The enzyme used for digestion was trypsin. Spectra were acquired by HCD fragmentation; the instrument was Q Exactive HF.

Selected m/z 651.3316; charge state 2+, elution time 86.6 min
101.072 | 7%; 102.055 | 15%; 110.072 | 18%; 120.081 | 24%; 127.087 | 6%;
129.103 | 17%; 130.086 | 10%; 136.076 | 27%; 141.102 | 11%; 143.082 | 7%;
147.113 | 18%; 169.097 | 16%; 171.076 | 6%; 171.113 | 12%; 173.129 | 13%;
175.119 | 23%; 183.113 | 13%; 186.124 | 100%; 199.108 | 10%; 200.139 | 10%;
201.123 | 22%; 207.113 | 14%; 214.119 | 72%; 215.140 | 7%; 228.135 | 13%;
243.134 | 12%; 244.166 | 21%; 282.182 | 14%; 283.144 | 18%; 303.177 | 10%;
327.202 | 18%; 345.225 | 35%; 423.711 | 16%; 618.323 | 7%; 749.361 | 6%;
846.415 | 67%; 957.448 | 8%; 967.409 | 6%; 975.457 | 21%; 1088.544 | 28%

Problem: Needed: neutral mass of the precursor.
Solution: It is 1300.649 Da, since (m/z − 1.00728) × 2 gives that value.

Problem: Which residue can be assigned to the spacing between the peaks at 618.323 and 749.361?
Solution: Observed 131.038, residue mass 131.040, matched to methionine (M).

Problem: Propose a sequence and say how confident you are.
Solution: {"NVIEPMASDGLR": "high, 99%"}

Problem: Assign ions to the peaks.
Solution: [(102.055, "Imm-E"), (171.113, "int(GL)"), (175.119, "y(1)"), (186.124, "a(2)"), (214.119, "b(2)"), (215.140, "int(IE-CO)"), (243.134, "int(IE)"), (327.202, "b(3)"), (345.225, "y(3)"), (423.711, "y(8)^2"), (618.323, "y(6)"), (749.361, "y(7)"), (846.415, "y(8)"), (975.457, "y(9)"), (1088.544, "y(10)")]

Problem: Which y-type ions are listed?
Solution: y1, y3, y6, y7, y8, y9 and y10.

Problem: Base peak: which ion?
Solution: mz=186.124; ion=a(2); description=the first 2 residues (NV), charge 1+, minus CO